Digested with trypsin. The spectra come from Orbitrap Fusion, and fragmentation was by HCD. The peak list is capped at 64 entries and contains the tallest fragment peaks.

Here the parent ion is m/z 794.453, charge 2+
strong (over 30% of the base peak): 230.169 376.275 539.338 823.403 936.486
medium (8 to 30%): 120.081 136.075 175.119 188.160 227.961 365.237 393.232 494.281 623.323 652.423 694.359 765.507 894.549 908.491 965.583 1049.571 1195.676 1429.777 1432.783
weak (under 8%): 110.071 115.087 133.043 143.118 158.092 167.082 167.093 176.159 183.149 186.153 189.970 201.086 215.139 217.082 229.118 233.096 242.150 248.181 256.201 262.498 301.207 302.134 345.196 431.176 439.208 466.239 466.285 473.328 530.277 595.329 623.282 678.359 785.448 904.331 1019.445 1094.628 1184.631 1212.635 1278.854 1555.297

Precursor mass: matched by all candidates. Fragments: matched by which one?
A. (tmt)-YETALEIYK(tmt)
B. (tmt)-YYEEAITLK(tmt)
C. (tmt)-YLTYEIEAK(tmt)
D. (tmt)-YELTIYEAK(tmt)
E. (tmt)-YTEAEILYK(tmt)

Option E. b and y ions with a match: 12 for A, 4 for B, 4 for C, 4 for D and 16 for E.

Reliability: 0.99
Annotation: imm(Y) = 136.075, EA internal = 201.086, intact tag = 230.169, TEA internal = 302.134, a1+ = 365.237, y1+ = 376.275, b1+ = 393.232, TEAE internal = 431.176, a2+ = 466.285, b2+ = 494.281, y2+ = 539.338, a3+ = 595.329, b3+ = 623.323, y3+ = 652.423, b4+ = 694.359, y4+ = 765.507, precursor-H2O++ = 785.448, b5+ = 823.403, y5+ = 894.549, a6+ = 908.491, b6+ = 936.486, y6+ = 965.583, b7+ = 1049.571, y7+ = 1094.628, a8+ = 1184.631, y8+ = 1195.676, b8+ = 1212.635